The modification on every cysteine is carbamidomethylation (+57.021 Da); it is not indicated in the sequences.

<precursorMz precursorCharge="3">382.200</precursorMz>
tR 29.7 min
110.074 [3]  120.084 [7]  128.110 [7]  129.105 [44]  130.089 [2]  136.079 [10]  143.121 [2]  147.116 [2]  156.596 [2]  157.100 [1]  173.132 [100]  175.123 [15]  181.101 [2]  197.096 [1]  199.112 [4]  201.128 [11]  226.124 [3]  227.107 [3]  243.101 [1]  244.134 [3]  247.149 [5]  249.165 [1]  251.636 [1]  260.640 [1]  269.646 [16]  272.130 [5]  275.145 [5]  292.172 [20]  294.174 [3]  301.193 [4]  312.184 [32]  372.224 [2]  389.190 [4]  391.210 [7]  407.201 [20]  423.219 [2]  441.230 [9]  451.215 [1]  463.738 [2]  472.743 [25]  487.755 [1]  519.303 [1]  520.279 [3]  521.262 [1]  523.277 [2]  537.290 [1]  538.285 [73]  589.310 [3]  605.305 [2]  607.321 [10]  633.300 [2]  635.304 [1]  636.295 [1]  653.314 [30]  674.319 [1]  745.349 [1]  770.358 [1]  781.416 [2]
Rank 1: SIYKDPEHR, toss-up
Marked peaks: immonium H (110.074), immonium Y (136.079), y8-H2O^2+ (520.279), b5-H2O (589.310)

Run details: Species sampled: Homo sapiens. Fragmentation | HCD.